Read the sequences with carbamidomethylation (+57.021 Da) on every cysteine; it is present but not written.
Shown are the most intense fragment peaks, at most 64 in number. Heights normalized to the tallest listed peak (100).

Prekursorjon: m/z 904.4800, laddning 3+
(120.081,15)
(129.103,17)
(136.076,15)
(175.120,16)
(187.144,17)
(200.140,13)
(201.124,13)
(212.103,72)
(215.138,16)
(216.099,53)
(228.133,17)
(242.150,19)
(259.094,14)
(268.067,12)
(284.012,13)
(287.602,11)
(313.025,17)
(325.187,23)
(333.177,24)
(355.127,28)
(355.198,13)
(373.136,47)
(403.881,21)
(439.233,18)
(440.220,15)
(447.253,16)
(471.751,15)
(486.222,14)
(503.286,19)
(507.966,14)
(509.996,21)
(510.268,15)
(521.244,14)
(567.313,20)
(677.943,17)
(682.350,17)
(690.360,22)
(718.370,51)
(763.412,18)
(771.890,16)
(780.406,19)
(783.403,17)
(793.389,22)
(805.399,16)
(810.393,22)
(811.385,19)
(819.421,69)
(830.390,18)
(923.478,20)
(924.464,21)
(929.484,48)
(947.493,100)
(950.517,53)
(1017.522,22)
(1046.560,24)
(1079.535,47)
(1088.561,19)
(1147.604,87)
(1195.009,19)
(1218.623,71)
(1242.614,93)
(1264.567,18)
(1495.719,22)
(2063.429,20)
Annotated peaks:
129.103: y1-H2O
242.150: internal-GLA
259.094: b2
325.187: internal-INP
333.177: y3
355.127: b3-H2O
373.136: b3
439.233: internal-INPN
486.222: b4
503.286: y5
718.370: y7
810.393: b7-H2O
811.385: b7-NH3
819.421: y8
923.478: b8-H2O
924.464: b8-NH3
929.484: y9-H2O
947.493: y9
1046.560: y10
1147.604: y11
1218.623: y12
Putative IDs:
1. EENIQTLLINPNIATVQTSQGLADK at M+1 (confidence 0.90)
Formula: C116H196N32O42
Calculated monoisotopic mass: 2709.4185 Da
Backbone bonds with an ion: 11 of 24
Organism: Homo sapiens
Neutral mass: 2710.418 Da (M+1 peak)

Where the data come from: Species of origin: Homo sapiens. Proteins were subjected to digestion with trypsin. The data were collected using HCD fragmentation.